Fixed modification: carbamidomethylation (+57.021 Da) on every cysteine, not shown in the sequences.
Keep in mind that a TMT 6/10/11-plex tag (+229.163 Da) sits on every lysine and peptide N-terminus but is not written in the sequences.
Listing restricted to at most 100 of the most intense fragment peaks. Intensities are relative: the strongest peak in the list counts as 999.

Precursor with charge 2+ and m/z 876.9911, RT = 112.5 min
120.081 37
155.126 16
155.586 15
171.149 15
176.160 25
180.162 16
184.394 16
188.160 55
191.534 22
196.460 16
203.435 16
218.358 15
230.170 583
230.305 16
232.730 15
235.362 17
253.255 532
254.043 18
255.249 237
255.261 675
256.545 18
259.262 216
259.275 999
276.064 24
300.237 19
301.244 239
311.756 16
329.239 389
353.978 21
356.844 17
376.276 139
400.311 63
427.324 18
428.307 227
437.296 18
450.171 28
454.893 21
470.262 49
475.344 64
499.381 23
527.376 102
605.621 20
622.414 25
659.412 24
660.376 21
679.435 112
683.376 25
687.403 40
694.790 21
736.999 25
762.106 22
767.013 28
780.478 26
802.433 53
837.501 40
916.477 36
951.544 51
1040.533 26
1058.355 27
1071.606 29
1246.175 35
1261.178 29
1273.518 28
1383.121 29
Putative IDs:
  VVVCDNGTGFVK (prob. 0.99)
Formula: C72[13C]8H131N17[15N]2O22S
Error: +1.7 ppm
Matched intensity: 39%
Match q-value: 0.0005
From protein: Actin-related protein 2 (MGAL_10B061565, A0A8B6EGI0)
Residues: 8-19
Taxon: Mytilus galloprovincialis
Observed mass: 1751.968 Da
Stretches of unproven order: none
Annotated peaks:
120.081: Imm-F
230.170: whole tag
301.244: a1
329.239: b1
376.276: y1
400.311: a2
428.307: b2
475.344: y2
499.381: a3
527.376: b3
622.414: y3
659.412: a4
679.435: y4
687.403: b4
780.478: y5
802.433: b5
837.501: y6
916.477: b6
951.544: y7

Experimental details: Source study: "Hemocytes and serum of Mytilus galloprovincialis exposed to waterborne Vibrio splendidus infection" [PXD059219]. Sampled organism(s): Mytilus galloprovincialis. Conditions of this sample: run type: fraction series; material: hemocytes; tmt mix: 5 control and 5 Vibrio splendidus infected pools; fraction: high pH fraction 6. The digest was prepared with trypsin. Instrument | LTQ Orbitrap Elite.